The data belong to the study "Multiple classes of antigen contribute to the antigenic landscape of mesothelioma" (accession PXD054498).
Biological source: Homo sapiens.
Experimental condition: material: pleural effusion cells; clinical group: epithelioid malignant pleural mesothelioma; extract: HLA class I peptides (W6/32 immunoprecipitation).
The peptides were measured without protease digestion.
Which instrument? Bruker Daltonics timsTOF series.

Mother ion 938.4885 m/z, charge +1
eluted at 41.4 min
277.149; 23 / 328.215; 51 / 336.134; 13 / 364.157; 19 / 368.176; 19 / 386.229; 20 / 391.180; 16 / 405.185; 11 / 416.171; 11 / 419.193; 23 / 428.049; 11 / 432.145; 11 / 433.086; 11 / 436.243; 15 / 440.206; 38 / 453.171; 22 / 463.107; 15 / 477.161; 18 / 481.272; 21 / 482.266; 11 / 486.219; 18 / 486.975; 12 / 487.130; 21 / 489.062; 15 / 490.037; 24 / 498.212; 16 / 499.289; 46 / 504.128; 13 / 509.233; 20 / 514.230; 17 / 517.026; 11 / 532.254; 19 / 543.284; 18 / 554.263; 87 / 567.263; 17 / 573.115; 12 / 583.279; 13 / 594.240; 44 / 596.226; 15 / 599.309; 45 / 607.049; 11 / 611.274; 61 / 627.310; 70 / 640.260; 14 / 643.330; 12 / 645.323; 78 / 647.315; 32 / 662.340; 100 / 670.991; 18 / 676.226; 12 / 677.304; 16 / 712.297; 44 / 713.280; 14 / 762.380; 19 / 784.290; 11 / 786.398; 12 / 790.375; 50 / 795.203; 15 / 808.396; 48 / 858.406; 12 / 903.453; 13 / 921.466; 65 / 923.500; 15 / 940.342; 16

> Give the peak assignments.
y6 662.340, b4 554.263, y6-NH3 645.323, precursor-NH3 921.466, b5 611.274, y3 328.215, b7-NH3 790.375, y5 499.289, b5-NH3 594.240, b3 440.206, b2 277.149, a5 583.279, y5-NH3 482.266

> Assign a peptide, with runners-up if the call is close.
YIYNGPVL
Estimated probability: 0.99

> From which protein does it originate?
Tumor necrosis factor receptor superfamily member 3 (LTBR, P36941), residues 362 to 369.

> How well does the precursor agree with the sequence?
Error in ppm: -10.3 (calculated m/z 938.4982).

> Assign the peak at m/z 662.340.
Peak m/z 662.340 -> y6: the last 6 residues (YNGPVL), charge 1+.